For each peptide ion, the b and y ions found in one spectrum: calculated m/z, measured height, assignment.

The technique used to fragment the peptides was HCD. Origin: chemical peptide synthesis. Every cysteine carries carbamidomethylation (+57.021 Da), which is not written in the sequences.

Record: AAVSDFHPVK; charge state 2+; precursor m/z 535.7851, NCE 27
<peaks>
- 143.081=32 b2
- 147.113=9 y1
- 242.150=20 b3
- 246.181=2 y2
- 329.182=5 b4
- 343.234=33 y3
- 371.698=1 y6 2+
- 415.214=12 y7 2+
- 444.209=2 b5
- 464.748=75 y8 2+
- 480.293=7 y4
- 500.267=20 y9 2+
- 591.277=2 b6
- 627.361=17 y5
- 728.336=12 b7
- 742.388=21 y6
- 829.420=100 y7
- 924.457=4 b9
- 928.489=34 y8
- 999.526=2 y9
</peaks>

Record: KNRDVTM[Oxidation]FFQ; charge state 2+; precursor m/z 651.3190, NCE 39
<peaks>
- 147.076=100 y1
- 294.145=42 y2
- 357.698=9 b6 2+
- 431.216=23 b7 2+
- 504.750=10 b8 2+
- 514.273=21 b4
- 613.342=13 b5
- 714.389=10 b6
- 861.425=20 b7
- 1008.493=8 b8
- 1155.562=3 b9
</peaks>

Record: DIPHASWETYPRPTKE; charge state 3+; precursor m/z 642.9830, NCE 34
<peaks>
- 148.060=67 y1
- 229.118=19 b2
- 276.155=15 y2
- 326.171=5 b3
- 364.208=18 y6 2+
- 377.203=1 y3
- 445.740=6 y7 2+
- 463.230=7 b4
- 468.714=2 b8 2+
- 474.256=10 y4
- 496.264=8 y8 2+
- 534.267=11 b5
- 560.785=3 y9 2+
- 621.299=6 b6
- 630.357=6 y5
- 653.825=8 y10 2+
- 697.341=14 y11 2+
- 727.410=100 y6
- 732.859=32 y12 2+
- 801.389=24 y13 2+
- 807.378=6 b7
- 849.915=20 y14 2+
- 890.473=21 y7
- 936.421=6 b8
- 991.521=24 y8
- 1037.469=4 b9
- 1120.563=11 y9
- 1306.643=2 y10
- 1393.675=4 y11
- 1464.712=2 y12
</peaks>

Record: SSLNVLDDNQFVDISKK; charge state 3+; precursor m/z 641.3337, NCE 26
<peaks>
- 147.113=2 y1
- 175.071=18 b2
- 275.208=2 y2
- 288.155=4 b3
- 362.240=7 y3
- 402.198=10 b4
- 475.324=6 y4
- 501.267=13 b5
- 539.798=5 y9 2+
- 590.351=9 y5
- 597.312=9 y10 2+
- 614.351=2 b6
- 654.825=30 y11 2+
- 689.419=7 y6
- 711.367=100 y12 2+
- 760.901=46 y13 2+
- 817.923=72 y14 2+
- 836.488=10 y7
- 874.465=30 y15 2+
- 917.981=3 y16 2+
- 964.546=2 y8
- 1078.589=3 y9
- 1193.616=2 y10
- 1308.643=4 y11
- 1421.727=2 y12
</peaks>

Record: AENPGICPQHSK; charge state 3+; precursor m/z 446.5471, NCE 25
<peaks>
- 147.113=3 y1
- 201.087=34 b2
- 234.145=6 y2
- 298.661=4 y5 2+
- 315.130=8 b3
- 371.204=5 y3
- 378.677=5 y6 2+
- 463.729=10 y8 2+
- 469.204=3 b5
- 512.256=100 y9 2+
- 569.277=25 y10 2+
- 582.288=2 b6
- 596.315=23 y5
- 633.798=2 y11 2+
- 756.346=18 y6
- 869.430=6 y7
- 926.451=9 y8
- 1023.504=1 y9
</peaks>

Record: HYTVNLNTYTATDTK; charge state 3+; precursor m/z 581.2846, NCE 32
<peaks>
- 147.113=11 y1
- 248.160=71 y2
- 301.130=57 b2
- 308.148=5 b5 2+
- 318.664=1 y6 2+
- 363.187=16 y3
- 364.690=3 b6 2+
- 400.195=2 y7 2+
- 402.177=25 b3
- 464.235=32 y4
- 472.235=14 b8 2+
- 501.246=29 b4
- 535.272=46 y5
- 604.291=2 b10 2+
- 615.289=100 b5
- 636.320=97 y6
- 728.373=43 b6
- 799.383=46 y7
- 842.416=17 b7
- 900.431=30 y8
- 943.463=7 b8
- 1014.474=12 y9
</peaks>

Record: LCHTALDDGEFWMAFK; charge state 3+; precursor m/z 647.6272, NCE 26
<peaks>
- 147.113=15 y1
- 292.136=4 b5 2+
- 294.181=23 y2
- 341.673=5 y5 2+
- 348.679=2 b6 2+
- 365.218=28 y3
- 406.192=14 b7 2+
- 411.181=6 b3
- 415.207=30 y6 2+
- 463.705=11 b8 2+
- 492.216=10 b9 2+
- 496.259=48 y4
- 508.239=1 y8 2+
- 512.229=8 b4
- 556.737=17 b10 2+
- 583.266=24 b5
- 630.272=4 b11 2+
- 682.338=75 y5
- 696.350=20 b6
- 723.311=6 b12 2+
- 811.377=18 b7
- 824.350=4 b14 2+
- 829.407=100 y6
- 926.404=16 b8
- 958.449=13 y7
- 983.425=24 b9
- 1015.471=16 y8
- 1112.468=36 b10
- 1130.498=11 y9
- 1245.525=8 y10
- 1259.536=10 b11
</peaks>

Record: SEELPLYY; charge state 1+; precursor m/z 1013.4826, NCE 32
<peaks>
- 182.081=3 y1
- 217.082=60 b2
- 345.145=100 y2
- 346.124=95 b3
- 458.229=9 y3
- 459.209=20 b4
- 555.281=72 y4
- 556.261=24 b5
- 669.345=11 b6
- 832.409=7 b7
</peaks>